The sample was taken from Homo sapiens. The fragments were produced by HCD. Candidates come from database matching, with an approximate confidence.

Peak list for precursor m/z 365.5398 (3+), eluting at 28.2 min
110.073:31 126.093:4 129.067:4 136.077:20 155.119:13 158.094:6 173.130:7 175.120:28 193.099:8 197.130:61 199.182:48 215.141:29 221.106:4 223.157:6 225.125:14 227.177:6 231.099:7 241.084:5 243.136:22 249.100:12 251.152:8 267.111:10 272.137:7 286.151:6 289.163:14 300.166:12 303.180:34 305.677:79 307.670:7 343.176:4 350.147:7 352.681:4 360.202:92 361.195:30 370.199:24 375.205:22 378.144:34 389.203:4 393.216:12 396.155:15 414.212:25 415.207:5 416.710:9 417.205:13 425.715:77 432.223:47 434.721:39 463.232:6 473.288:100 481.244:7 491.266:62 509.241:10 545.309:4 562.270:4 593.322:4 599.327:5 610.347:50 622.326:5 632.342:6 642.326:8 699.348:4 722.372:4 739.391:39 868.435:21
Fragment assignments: immonium H (110.073), y1-NH3 (158.094), y1 (175.120), a2 (199.182), internal-IE-CO (215.141), internal-HL-CO (223.157), internal-IE-H2O (225.125), b2 (227.177), internal-IE (243.136), internal-EH-H2O (249.100), internal-HL (251.152), internal-EH (267.111), y2-NH3 (272.137), y2 (289.163), y5 2+ (305.677), y3-NH3 (343.176), y3 (360.202), y6-H2O 2+ (361.195), y6 2+ (370.199), internal-EEH-H2O (378.144), internal-EEH (396.155), y7-H2O 2+ (425.715), y7 2+ (434.721), y4 (473.288), y8 2+ (491.266), internal-IEEH (509.241), y5-NH3 (593.322), y5 (610.347), b5 (622.326), y6 (739.391), y7 (868.435)
Best candidate: IIEEHLANR
How sure: 0.99
Also possible: none
Chemical formula: C47H79N15O15
Calculated monoisotopic mass: 1093.5880 Da
Explained intensity: 70%
From protein: Histone PARylation factor 1 (HPF1, Q9NWY4)
Protein's organism: Homo sapiens